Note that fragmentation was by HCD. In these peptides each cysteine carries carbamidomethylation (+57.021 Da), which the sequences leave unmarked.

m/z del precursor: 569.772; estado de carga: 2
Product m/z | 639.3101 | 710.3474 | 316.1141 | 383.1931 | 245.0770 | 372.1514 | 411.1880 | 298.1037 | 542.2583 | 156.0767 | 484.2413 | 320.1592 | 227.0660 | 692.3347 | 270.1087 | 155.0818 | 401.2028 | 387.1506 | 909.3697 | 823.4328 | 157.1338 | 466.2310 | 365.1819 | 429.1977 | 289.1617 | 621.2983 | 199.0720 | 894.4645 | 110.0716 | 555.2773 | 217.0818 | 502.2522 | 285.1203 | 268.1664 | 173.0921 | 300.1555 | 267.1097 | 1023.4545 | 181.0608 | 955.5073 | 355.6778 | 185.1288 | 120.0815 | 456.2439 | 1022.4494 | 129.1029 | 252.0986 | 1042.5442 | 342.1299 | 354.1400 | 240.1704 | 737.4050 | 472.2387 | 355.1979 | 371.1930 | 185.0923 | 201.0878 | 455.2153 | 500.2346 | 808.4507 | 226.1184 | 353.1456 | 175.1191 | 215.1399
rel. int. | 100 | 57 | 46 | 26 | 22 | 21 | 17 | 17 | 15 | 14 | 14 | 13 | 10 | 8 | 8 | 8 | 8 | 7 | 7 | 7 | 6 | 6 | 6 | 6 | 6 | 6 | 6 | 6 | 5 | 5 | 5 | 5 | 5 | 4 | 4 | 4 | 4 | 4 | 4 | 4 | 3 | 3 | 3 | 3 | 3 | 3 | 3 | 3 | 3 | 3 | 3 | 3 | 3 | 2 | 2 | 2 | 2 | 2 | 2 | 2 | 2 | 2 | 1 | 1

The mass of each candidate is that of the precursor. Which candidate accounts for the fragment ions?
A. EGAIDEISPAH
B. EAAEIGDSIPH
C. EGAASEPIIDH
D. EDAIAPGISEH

D
b and y ions with a match: 2 for A, 2 for B, 1 for C and 14 for D.

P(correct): 99%
Fragment ions: y1 +H 156.0767, y2 +E 285.1203, y3 +S 372.1514, y5 +GI 542.2583, y6 +P 639.3101, y6²⁺ 320.1592, y7 +A 710.3474, y7²⁺ 355.6778, y8 +I 823.4328, y9 +A 894.4645, b2 +ED 245.0770, b3 +A 316.1141, b4 +I 429.1977, b5 +A 500.2346, y2-H2O 267.1097, y3-H2O 354.1400, y6-H2O 621.2983, y7-H2O 692.3347, b2-H2O 227.0660, b3-H2O 298.1037, b4-H2O 411.1880, a2 217.0818, a4 401.2028, a5 472.2387, internal-PG 155.0818, internal-AI-CO 157.1338, internal-AI 185.1288, internal-APG 226.1184, internal-PGI 268.1664, internal-DAI 300.1555, internal-PGIS 355.1979, internal-DAIA 371.1930, internal-PGISE 484.2413, imm H 110.0716